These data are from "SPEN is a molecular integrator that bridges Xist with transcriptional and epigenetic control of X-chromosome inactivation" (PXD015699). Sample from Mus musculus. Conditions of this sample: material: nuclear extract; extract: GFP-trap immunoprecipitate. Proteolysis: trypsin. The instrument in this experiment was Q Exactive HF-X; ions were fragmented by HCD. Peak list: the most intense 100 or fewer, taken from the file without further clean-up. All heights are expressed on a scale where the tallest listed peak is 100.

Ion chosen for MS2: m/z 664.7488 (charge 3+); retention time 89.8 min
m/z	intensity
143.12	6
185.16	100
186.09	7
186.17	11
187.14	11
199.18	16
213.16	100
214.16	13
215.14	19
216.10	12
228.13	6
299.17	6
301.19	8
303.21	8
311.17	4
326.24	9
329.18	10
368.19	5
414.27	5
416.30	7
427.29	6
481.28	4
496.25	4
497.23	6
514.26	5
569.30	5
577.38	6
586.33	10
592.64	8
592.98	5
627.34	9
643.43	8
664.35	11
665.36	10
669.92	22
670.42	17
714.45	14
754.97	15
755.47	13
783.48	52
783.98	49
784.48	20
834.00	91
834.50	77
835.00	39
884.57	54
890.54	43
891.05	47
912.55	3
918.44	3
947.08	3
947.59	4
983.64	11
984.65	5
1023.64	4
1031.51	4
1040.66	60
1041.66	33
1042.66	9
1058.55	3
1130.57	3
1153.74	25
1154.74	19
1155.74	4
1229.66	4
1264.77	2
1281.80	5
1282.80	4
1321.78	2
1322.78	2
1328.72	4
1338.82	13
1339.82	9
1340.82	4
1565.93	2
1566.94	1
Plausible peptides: {"VLITGGLGQLGVGLANLLRK": "99%"}
Error: -0.5 ppm; Explained intensity: 86%; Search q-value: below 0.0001; From protein: L-threonine 3-dehydrogenase, mitochondrial (Tdh, Q8K3F7); Residues: 58-77; Species: Mus musculus; Neutral mass: 1991.225 Da; Residues the ladder does not order: V1-L2, G6-L7, L14-A15, N16-L17, R19-K20
Peak labels: y2 (303.21) | y3 (416.30) | y5 (643.43) | y7^2+ (414.27) | y8 (884.57) | y9 (983.64) | y10 (1040.66) | y11 (1153.74) | y11^2+ (577.38) | y12 (1281.80) | y13 (1338.82) | y13^2+ (669.92) | y15^2+ (754.97) | y16^2+ (783.48) | y17^2+ (834.00) | y18^2+ (890.54) | b2 (213.16) | b3 (326.24) | b4 (427.29) | y10-NH3 (1023.64) | y12-NH3 (1264.77) | a2 (185.16) | int(GQ) (186.09) | int(IT-CO) (187.14) | int(IT) (215.14) | int(TGG) (216.10) | int(NL) (228.13) | int(LGQ) (299.17) | int(ITGG) (329.18) | a2 isotope (186.17) | b2 isotope (214.16) | y13^2+ isotope (670.42) | y15^2+ isotope (755.47) | y16^2+ isotope (783.98) | y16^2+ 2nd isotope (784.48) | y17^2+ isotope (834.50) | y17^2+ 2nd isotope (835.00) | y18^2+ isotope (891.05) | y10 isotope (1041.66) | y10 2nd isotope (1042.66) | y11 isotope (1154.74) | y11 2nd isotope (1155.74) | y12 isotope (1282.80) | y13 isotope (1339.82) | y13 2nd isotope (1340.82)